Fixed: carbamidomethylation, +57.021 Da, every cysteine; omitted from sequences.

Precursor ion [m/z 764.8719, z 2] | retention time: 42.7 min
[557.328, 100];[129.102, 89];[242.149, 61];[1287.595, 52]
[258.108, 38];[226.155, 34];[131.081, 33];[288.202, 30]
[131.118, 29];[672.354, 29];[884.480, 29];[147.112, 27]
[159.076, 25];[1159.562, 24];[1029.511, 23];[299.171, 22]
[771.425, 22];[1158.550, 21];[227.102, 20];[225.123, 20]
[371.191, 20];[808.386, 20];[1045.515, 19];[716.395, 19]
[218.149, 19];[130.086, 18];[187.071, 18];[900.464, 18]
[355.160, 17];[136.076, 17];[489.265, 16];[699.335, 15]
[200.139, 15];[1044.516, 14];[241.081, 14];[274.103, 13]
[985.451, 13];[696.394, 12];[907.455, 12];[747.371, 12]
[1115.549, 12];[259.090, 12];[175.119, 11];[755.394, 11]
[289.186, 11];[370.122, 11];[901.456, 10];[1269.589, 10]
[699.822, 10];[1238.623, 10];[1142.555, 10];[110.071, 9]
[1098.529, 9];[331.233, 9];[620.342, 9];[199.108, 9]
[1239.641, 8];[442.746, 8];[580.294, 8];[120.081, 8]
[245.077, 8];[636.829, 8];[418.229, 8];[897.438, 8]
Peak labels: 147.11 y1 +K; 218.15 y2 +A; 331.23 y3 +L; 557.33 y5 +PE; 672.35 y6 +D; 771.43 y7 +V; 900.46 y8 +E; 1029.51 y9 +E; 1158.55 y10 +E; 1287.60 y11 +E; 242.15 b2 +IQ; 371.19 b3 +E; 129.10 y1-H2O; 130.09 y1-NH3; 200.14 y2-H2O; 1269.59 y11-H2O; 699.82 y12-NH3++; 225.12 b2-NH3; 1159.56 y10 iso1
Best candidate: IQEEEEVDPELAK, confident, 99%
Matched intensity: 46%; Cleavages seen: 10 of 12; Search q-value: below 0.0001; Observed mass: 1527.729 Da; Residues whose order the peaks leave open: I1-Q2, P9-E10

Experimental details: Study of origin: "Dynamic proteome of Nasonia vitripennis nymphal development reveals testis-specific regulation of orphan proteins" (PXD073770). The specimen is from Nasonia vitripennis. Protease for the digest: trypsin. For these measurements the instrument was Q Exactive HF.